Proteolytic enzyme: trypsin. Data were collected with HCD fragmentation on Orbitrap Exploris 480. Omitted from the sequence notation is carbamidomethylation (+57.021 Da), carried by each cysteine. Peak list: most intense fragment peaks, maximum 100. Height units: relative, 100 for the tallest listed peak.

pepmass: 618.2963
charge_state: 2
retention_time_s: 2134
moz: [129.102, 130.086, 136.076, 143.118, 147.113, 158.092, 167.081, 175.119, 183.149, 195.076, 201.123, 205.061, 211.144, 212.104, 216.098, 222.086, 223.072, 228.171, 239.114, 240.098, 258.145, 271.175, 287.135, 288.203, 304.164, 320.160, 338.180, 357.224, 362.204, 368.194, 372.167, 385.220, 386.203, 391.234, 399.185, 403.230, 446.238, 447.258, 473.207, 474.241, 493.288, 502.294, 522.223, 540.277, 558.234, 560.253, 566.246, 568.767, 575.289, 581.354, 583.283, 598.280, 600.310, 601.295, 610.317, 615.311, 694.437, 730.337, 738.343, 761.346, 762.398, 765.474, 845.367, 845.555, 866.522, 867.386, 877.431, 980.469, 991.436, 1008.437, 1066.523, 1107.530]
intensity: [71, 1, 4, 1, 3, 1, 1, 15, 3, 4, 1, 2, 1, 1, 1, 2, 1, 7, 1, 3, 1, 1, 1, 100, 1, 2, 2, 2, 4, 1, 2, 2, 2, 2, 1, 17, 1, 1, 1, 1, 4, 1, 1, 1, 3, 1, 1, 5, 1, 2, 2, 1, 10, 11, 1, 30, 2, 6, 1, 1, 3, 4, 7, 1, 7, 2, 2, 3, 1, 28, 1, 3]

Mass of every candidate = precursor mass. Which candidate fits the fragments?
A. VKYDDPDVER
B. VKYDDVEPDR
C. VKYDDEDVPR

Answer: A, VKYDDPDVER. A count of matched b and y ions gives 10 for A, 8 for B and 8 for C.

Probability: 99%
Peak identities:
615.311 y5
1008.437 y8
403.230 y3
175.119 y1
845.367 y7
228.171 b2
730.337 y6
568.767 y9(2+)
136.076 immonium Y
386.203 y3-NH3
385.220 y3-H2O
391.234 b3
304.164 y2
560.253 y9-NH3(2+)
158.092 y1-NH3
598.280 y5-NH3
211.144 b2-NH3
287.135 y2-NH3
522.223 KYDD internal
Probably mixed in: KVMDASEISQK/2 at m/z 618.32, with y1 147.113, y3 362.204, b4 474.241, b7 761.346, y7 762.398, y8 877.431, y10 1107.530